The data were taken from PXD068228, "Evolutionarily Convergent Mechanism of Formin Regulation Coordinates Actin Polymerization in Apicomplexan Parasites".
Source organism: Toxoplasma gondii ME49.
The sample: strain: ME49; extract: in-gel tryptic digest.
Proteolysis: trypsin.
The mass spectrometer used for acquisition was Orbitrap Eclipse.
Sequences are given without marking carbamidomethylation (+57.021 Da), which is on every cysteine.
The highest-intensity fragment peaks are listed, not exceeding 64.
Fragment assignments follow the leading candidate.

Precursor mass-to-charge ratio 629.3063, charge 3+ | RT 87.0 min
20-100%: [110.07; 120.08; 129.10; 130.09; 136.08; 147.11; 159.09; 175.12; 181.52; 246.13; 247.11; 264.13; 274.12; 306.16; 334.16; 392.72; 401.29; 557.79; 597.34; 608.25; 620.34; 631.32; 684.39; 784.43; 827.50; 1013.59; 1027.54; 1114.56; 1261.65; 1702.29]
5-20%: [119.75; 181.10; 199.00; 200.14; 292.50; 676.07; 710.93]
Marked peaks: y1 +K at 147.11, y7 at 784.43, y7 2+ at 392.72, y9 +GW at 1027.54, y10 +S at 1114.56, y10 2+ at 557.79, y11 +F at 1261.65, y11 2+ at 631.32, y1-H2O at 129.10, y1-NH3 at 130.09, b2-H2O at 274.12, b4-NH3 at 608.25, a2 at 264.13, internal FW-CO at 306.16, internal FW at 334.16, imm(H) at 110.07, imm(F) at 120.08, imm(Y) at 136.08, imm(W) at 159.09
Assignment: QYFWFSGWTHVNSVK
Confidence: 90%
Modifications: none | Calculated mass: 1884.8948 Da | Explained intensity: 54% | Cleavages seen: 5 of 14 | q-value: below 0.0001 | Protein: S1/P1nuclease (TGME49_240280, A0A125YMH3) | Residues: 218-232 | Order taken from the database: Q1-W4, G7-W8, T9-V14